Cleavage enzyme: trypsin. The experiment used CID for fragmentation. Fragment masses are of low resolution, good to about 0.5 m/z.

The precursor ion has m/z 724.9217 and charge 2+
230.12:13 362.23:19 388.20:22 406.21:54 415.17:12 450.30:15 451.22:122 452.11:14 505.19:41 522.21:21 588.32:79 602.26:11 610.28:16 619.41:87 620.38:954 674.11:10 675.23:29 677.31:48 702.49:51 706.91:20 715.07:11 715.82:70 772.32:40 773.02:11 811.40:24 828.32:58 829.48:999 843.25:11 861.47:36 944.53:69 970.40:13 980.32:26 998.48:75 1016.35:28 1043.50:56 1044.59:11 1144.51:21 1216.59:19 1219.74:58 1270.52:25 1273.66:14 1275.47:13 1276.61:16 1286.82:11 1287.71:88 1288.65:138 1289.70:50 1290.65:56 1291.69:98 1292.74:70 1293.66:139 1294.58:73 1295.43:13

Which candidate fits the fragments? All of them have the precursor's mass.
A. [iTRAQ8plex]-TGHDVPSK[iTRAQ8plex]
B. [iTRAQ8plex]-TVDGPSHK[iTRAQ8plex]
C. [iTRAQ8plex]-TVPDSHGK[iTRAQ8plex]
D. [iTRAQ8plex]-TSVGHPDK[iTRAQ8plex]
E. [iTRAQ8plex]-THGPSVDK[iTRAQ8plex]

The answer is [iTRAQ8plex]-TVDGPSHK[iTRAQ8plex], option B. b and y ions matched to peaks: 6 for A, 15 for B, 8 for C, 5 for D and 5 for E.

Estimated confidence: firm, 99%
Explained peaks: y5 at 829.48, b3 at 620.38, y1 at 451.22, y2 at 588.32, b7 at 998.48, precursor-H2O++ at 715.82, y6 at 944.53, y7 at 1043.50, b1 at 406.21, b4 at 677.31, b2 at 505.19, y4 at 772.32, b6 at 861.47, y3 at 675.23, b7-H2O at 980.32, y5-H2O at 811.40, y7++ at 522.21, y1 M+1 at 452.11, b3-H2O at 602.26, y7 M+1 at 1044.59